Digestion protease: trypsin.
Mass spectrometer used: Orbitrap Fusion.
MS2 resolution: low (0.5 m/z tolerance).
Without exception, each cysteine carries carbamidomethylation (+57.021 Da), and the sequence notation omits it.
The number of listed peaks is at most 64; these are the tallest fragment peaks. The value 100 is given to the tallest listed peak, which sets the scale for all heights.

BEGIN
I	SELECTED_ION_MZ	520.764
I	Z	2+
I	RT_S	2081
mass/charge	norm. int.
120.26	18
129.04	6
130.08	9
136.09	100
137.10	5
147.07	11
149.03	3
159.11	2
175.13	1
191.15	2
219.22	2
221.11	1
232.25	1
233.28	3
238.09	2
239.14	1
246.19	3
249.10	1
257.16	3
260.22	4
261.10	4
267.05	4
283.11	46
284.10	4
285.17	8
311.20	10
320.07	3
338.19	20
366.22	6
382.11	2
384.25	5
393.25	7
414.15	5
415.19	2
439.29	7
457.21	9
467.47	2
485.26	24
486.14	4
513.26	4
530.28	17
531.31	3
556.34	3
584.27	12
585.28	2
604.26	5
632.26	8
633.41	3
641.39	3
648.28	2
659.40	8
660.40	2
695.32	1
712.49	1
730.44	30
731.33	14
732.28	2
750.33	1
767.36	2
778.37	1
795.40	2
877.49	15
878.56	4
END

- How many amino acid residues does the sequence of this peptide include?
  8 residues in total.

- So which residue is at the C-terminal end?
  Lysine, written K.

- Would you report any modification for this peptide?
  No, there is none to report.

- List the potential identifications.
  YFAEHFVK (prob. 99%)

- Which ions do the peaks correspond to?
  147.07: y1
246.19: y2
393.25: y3
530.28: y4
659.40: y5
730.44: y6
877.49: y7
439.29: y7 2+
311.20: b2
382.11: b3
648.28: b5
795.40: b6
129.04: y1-H2O
130.08: y1-NH3
513.26: y4-NH3
641.39: y5-H2O
283.11: a2
120.26: immonium F
531.31: y4 isotope
660.40: y5 isotope
731.33: y6 isotope
878.56: y7 isotope